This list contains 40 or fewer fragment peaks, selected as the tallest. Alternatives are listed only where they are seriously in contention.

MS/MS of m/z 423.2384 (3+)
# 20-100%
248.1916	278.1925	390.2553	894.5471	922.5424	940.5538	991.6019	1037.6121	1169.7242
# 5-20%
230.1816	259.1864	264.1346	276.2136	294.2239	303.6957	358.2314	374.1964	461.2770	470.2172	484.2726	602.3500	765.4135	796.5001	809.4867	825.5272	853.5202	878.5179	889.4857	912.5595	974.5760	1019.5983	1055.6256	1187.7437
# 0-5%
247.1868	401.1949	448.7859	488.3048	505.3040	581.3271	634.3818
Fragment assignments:
230.1816	y2-H2O
248.1916	y2
259.1864	b2-NH3
276.2136	b2
390.2553	b3
634.3818	b5
796.5001	b6
825.5272	a7
853.5202	b7
922.5424	b8-H3PO4
1019.5983	b9-H3PO4
Shortlist:
1. IR(+6)NPFR(+6)GS(ph)PK(+4) (prob. 99%)
Mods: a heavy SILAC label on R2, a heavy SILAC label on R6, phosphorylation on S8 and a SILAC label on K10
Theoretical neutral mass: 1266.6939 Da
Error: -0.4 ppm
Protein: Zinc finger protein 638 (ZNF638, Q14966)
Organism: Homo sapiens
Observed mass: 1266.693 Da

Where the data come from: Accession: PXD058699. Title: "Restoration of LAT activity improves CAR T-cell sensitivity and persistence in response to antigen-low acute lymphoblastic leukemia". Biological source: Homo sapiens. Digest: trypsin. Spectra were acquired on Q Exactive HF-X. Multiply charged fragments may be listed at their singly charged m/z, since the data were charge-deconvoluted.